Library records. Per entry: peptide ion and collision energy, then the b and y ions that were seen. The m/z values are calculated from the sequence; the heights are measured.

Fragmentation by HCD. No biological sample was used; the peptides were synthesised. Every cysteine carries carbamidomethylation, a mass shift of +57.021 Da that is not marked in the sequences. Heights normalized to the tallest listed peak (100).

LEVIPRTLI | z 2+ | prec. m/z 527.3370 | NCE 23
<peaks>
132.102 / 6 "y1"
243.134 / 81 "b2"
245.186 / 4 "y2"
342.202 / 53 "b3"
356.739 / 2 "y6^2"
405.248 / 2 "b7^2"
406.274 / 3 "y7^2"
455.286 / 15 "b4"
461.790 / 4 "b8^2"
470.795 / 2 "y8^2"
599.388 / 100 "y5"
712.472 / 35 "y6"
809.488 / 4 "b7"
811.540 / 92 "y7"
922.572 / 5 "b8"
940.583 / 8 "y8"
</peaks>

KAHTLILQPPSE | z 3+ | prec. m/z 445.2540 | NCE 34
<peaks>
148.060 / 100 "y1"
200.139 / 2 "b2"
219.627 / 2 "b4^2"
235.092 / 34 "y2"
276.169 / 9 "b5^2"
332.145 / 29 "y3"
332.711 / 23 "b6^2"
337.198 / 6 "b3"
389.253 / 37 "b7^2"
429.198 / 56 "y4"
438.246 / 7 "b4"
453.282 / 53 "b8^2"
501.808 / 5 "b9^2"
551.330 / 21 "b5"
603.330 / 3 "y11^2"
664.414 / 26 "b6"
777.498 / 15 "b7"
905.557 / 14 "b8"
</peaks>

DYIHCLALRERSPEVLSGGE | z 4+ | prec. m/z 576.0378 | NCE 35
<peaks>
148.060 / 100 "y1"
205.082 / 34 "y2"
262.103 / 5 "y3"
279.098 / 29 "b2"
349.135 / 2 "y4"
392.182 / 3 "b3"
529.241 / 4 "b4"
580.954 / 20 "b14^3"
613.977 / 26 "b15^3"
637.323 / 4 "y17^3"
651.672 / 19 "b16^3"
675.018 / 25 "y18^3"
680.683 / 18 "b17^3"
699.690 / 14 "b18^3"
714.364 / 2 "b11^2"
714.876 / 1 "y13^2"
718.697 / 14 "b19^3"
750.394 / 2 "y14^2"
806.407 / 1 "b13^2"
806.936 / 1 "y15^2"
870.928 / 19 "b14^2"
886.952 / 3 "y16^2"
920.462 / 22 "b15^2"
977.004 / 8 "b16^2"
</peaks>

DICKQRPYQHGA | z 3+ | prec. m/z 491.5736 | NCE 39
<peaks>
147.076 / 45 "y2"
229.118 / 20 "b2"
284.135 / 100 "y3"
336.659 / 3 "y6^2"
401.205 / 10 "b6^2"
412.194 / 8 "y4"
414.709 / 7 "y7^2"
449.732 / 2 "b7^2"
478.738 / 22 "y8^2"
531.263 / 13 "b8^2"
542.786 / 49 "y9^2"
575.257 / 5 "y5"
595.293 / 17 "b9^2"
622.801 / 91 "y10^2"
672.310 / 25 "y6"
679.343 / 3 "y11^2"
828.411 / 12 "y7"
956.470 / 15 "y8"
1061.520 / 3 "b8"
1084.565 / 3 "y9"
1189.578 / 4 "b9"
</peaks>

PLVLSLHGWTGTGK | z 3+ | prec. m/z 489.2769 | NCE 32
<peaks>
147.113 / 19 "y1"
204.134 / 31 "y2"
211.144 / 93 "b2"
305.182 / 13 "y3"
310.213 / 25 "b3"
362.203 / 21 "y4"
380.739 / 9 "b7^2"
409.250 / 5 "b8^2"
422.209 / 70 "y8^2"
463.251 / 31 "y5"
478.751 / 18 "y9^2"
510.329 / 8 "b5"
522.267 / 53 "y10^2"
552.814 / 2 "b10^2"
578.809 / 80 "y11^2"
628.343 / 95 "y12^2"
649.330 / 19 "y6"
684.885 / 45 "y13^2"
706.352 / 100 "y7"
843.411 / 63 "y8"
956.495 / 15 "y9"
1043.527 / 33 "y10"
1156.611 / 17 "y11"
</peaks>

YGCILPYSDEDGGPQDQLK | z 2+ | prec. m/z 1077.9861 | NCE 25
<peaks>
221.092 / 2 "b2"
381.123 / 22 "b3"
494.207 / 21 "b4"
607.291 / 29 "b5"
704.344 / 2 "b6"
728.394 / 3 "y6"
774.844 / 13 "y14^2"
785.415 / 2 "y7"
831.386 / 12 "y15^2"
842.437 / 11 "y8"
867.407 / 3 "b7"
957.464 / 4 "y9"
1069.466 / 6 "b9"
1201.533 / 2 "y11"
1288.565 / 7 "y12"
1451.629 / 3 "y13"
1548.681 / 100 "y14"
1661.765 / 10 "y15"
1774.849 / 2 "y16"
</peaks>

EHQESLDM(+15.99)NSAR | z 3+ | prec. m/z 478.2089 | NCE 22
<peaks>
175.119 / 11 "y1"
224.119 / 5 "y4^2"
246.156 / 23 "y2"
267.109 / 15 "b2"
297.637 / 47 "y5^2"
306.125 / 13 "b5^2"
333.188 / 62 "y3"
355.150 / 79 "y6^2"
362.667 / 5 "b6^2"
395.167 / 5 "b3"
411.692 / 16 "y7^2"
420.180 / 39 "b7^2"
447.231 / 100 "y4"
455.208 / 5 "y8^2"
493.698 / 30 "b8^2"
524.210 / 19 "b4"
550.719 / 6 "b9^2"
594.266 / 53 "y5"
611.242 / 74 "b5"
709.293 / 70 "y6"
724.326 / 36 "b6"
839.353 / 51 "b7"
986.388 / 5 "b8"
</peaks>

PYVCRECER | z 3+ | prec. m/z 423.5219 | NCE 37
<peaks>
175.119 / 39 "y1"
261.123 / 7 "b2"
304.162 / 6 "y2"
338.665 / 1 "b5^2"
360.192 / 1 "b3"
375.172 / 6 "y5^2"
455.187 / 15 "y6^2"
464.192 / 15 "y3"
504.721 / 55 "y7^2"
586.253 / 100 "y8^2"
593.235 / 21 "y4"
749.336 / 1 "y5"
909.367 / 1 "y6"
</peaks>

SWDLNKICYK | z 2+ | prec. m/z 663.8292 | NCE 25
<peaks>
147.113 / 25 "y1"
274.119 / 73 "b2"
310.176 / 28 "y2"
389.146 / 79 "b3"
413.218 / 2 "y6^2"
469.760 / 12 "y7^2"
470.207 / 42 "y3"
502.230 / 10 "b4"
509.245 / 3 "b8^2"
527.273 / 65 "y8^2"
583.291 / 30 "y4"
616.273 / 8 "b5"
620.313 / 28 "y9^2"
711.386 / 24 "y5"
744.367 / 11 "b6"
825.429 / 51 "y6"
857.452 / 24 "b7"
938.513 / 37 "y7"
1017.482 / 19 "b8"
1053.540 / 100 "y8"
1180.546 / 12 "b9"
</peaks>

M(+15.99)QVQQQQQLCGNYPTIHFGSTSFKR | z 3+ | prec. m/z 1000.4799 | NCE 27
<peaks>
175.119 / 30 "y1"
276.101 / 100 "b2"
375.170 / 95 "b3"
503.228 / 34 "b4"
533.775 / 48 "y9^2"
631.287 / 26 "b5"
689.367 / 83 "y12^2"
759.345 / 23 "b6"
770.899 / 16 "y13^2"
782.416 / 44 "y7"
856.431 / 35 "y15^2"
887.404 / 12 "b7"
929.484 / 20 "y8"
936.446 / 69 "y16^2"
992.989 / 39 "y17^2"
1015.463 / 11 "b8"
1057.018 / 39 "y18^2"
1066.543 / 52 "y9"
1121.047 / 46 "y19^2"
1185.076 / 47 "y20^2"
1232.063 / 31 "b21^2"
1249.106 / 68 "y21^2"
1313.135 / 74 "y22^2"
1345.599 / 59 "b11"
1362.669 / 44 "y23^2"
1377.727 / 40 "y12"
</peaks>

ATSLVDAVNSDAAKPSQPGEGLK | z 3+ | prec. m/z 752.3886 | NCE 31
<peaks>
147.113 / 11 "y1"
173.092 / 21 "b2"
260.124 / 11 "b3"
260.197 / 3 "y2"
317.218 / 17 "y3"
373.208 / 15 "b4"
446.261 / 3 "y4"
456.743 / 2 "y9^2"
503.282 / 3 "y5"
520.790 / 3 "y10^2"
556.309 / 1 "y11^2"
587.304 / 3 "b6"
591.828 / 6 "y12^2"
600.335 / 60 "y6"
649.341 / 4 "y13^2"
658.341 / 2 "b7"
692.857 / 9 "y14^2"
728.394 / 2 "y7"
749.878 / 32 "y15^2"
799.413 / 29 "y16^2"
815.426 / 7 "y8"
834.931 / 32 "y17^2"
892.445 / 93 "y18^2"
912.479 / 100 "y9"
941.979 / 58 "y19^2"
958.484 / 1 "b10"
998.521 / 10 "y20^2"
1040.573 / 17 "y10"
1042.037 / 16 "y21^2"
1092.561 / 1 "y22^2"
1111.611 / 12 "y11"
1182.648 / 10 "y12"
1297.675 / 5 "y13"
1384.707 / 6 "y14"
1498.750 / 9 "y15"
</peaks>

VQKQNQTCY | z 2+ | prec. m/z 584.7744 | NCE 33
<peaks>
182.081 / 27 "y1"
228.134 / 47 "b2"
342.112 / 95 "y2"
414.222 / 13 "b7^2"
443.159 / 17 "y3"
484.288 / 14 "b4"
598.331 / 7 "b5"
685.261 / 6 "y5"
726.389 / 13 "b6"
827.437 / 14 "b7"
941.415 / 100 "y7"
1069.473 / 11 "y8"
</peaks>

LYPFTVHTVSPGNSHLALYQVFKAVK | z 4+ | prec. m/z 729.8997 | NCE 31
<peaks>
147.113 / 29 "y1"
246.181 / 8 "y2"
277.155 / 63 "b2"
317.218 / 22 "y3"
445.313 / 9 "y4"
591.333 / 14 "y16^3"
592.382 / 17 "y5"
620.344 / 7 "y17^3"
640.392 / 5 "y11^2"
691.450 / 10 "y6"
707.362 / 5 "b13^2"
708.922 / 6 "y12^2"
721.392 / 11 "b6"
732.736 / 13 "y20^3"
799.441 / 26 "y22^3"
819.509 / 10 "y7"
848.464 / 17 "y23^3"
880.815 / 100 "y24^3"
886.496 / 35 "y16^2"
911.468 / 17 "b17^2"
930.012 / 39 "y17^2"
935.169 / 9 "y25^3"
979.547 / 18 "y18^2"
982.572 / 20 "y8"
1030.070 / 21 "y19^2"
1095.656 / 12 "y9"
1098.600 / 21 "y20^2"
1166.693 / 23 "y10"
1198.658 / 8 "y22^2"
1279.777 / 8 "y11"
</peaks>